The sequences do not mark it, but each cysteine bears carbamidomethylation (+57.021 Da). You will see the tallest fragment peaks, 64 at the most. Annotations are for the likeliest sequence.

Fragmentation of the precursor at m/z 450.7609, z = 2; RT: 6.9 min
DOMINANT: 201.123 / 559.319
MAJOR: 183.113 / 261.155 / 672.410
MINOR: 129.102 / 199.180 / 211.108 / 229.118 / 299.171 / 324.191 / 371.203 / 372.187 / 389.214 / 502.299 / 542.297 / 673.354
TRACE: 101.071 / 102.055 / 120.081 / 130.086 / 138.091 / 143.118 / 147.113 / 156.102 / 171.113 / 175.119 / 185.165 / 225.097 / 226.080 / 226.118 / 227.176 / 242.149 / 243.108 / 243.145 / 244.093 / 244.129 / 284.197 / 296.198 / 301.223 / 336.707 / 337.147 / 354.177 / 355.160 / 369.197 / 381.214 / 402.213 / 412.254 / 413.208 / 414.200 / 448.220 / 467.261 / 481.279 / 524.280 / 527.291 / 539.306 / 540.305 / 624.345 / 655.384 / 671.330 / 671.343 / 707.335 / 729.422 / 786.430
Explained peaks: 101.07 [imm. Q]; 102.06 [a1]; 129.10 [y1-H2O]; 130.09 [y1-NH3]; 143.12 [internal LG-CO]; 147.11 [y1]; 171.11 [internal LG]; 201.12 [a2]; 211.11 [b2-H2O]; 229.12 [b2]; 242.15 [internal LQ]; 243.11 [internal QN]; 243.15 [y2-H2O]; 244.13 [y2-NH3]; 261.16 [y2]; 284.20 [internal LGL]; 299.17 [internal GLQ]; 324.19 [b3-H2O]; 336.71 [y6++]; 371.20 [y3-H2O]; 372.19 [y3-NH3]; 381.21 [b4-H2O]; 389.21 [y3]; 412.25 [internal LGLQ]; 502.30 [y4]; 542.30 [y5-NH3]; 559.32 [y5]; 672.41 [y6]
Top hit: EVLGLQNK (strong, 90%); else EVIGLQNK (very weak, 10%)
The sequence fits with Ile and with Leu.
Mods: none | Elemental formula: C39H69N11O13 | Calculated mass: 899.5076 Da | Precursor mass error: -0.4 ppm | Intensity explained: 73% | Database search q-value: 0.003 | Measured neutral mass: 899.507 Da | Stretches of unproven order: E1-V2

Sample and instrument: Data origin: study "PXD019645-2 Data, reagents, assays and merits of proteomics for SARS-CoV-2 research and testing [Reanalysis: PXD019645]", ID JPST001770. The enzyme used for digestion was trypsin. The instrument was Orbitrap Fusion Lumos.